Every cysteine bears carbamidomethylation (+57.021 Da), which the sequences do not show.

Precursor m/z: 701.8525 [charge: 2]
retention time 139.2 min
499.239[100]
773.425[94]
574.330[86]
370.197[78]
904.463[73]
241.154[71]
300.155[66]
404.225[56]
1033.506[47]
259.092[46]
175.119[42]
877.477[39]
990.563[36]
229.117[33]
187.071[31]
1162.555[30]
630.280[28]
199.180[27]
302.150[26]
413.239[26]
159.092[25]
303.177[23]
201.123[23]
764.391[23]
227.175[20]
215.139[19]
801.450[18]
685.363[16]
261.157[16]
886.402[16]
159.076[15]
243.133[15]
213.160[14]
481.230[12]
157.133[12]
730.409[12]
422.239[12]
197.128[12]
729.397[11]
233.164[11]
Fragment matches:
y1 175.119
y2 303.177
y3 404.225
y5 574.330
y7 773.425
y8 904.463
y9 1033.506
y10 1162.555
b2 241.154
b3 370.197
b4 499.239
b5 630.280
b8 886.402
y6-NH3 685.363
b4-H2O 481.230
a2 213.160
internal LT-H2O 197.128
internal VE-CO 201.123
internal LT 215.139
internal VE 229.117
internal EE 259.092
Putative IDs:
1. [Formyl]-IVEEMAQGLTQR [probable, 90%]
Modified residues: formylation on the N-terminus
Chemical formula: C58H99N17O21S
Calculated monoisotopic mass: 1401.6922 Da
Matched intensity: 67%
Backbone bonds with an ion: 9 of 11
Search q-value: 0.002
Protein match: Probable S-adenosylmethionine synthase (mat, O67275)
Residues: 239-250
Organism: Aquifex aeolicus

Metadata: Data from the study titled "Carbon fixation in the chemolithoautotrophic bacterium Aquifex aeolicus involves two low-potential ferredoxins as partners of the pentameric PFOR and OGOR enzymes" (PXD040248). Origin (species): Aquifex aeolicus. Experimental condition: strain: VF5; material: cells; medium: SME mineral medium with thiosulfate under H2/CO2; time: late exponential phase; extract: total protein extract (5% SDS), S-Trap digestion. Enzyme used for proteolysis: trypsin. Acquisition: HCD on Q Exactive.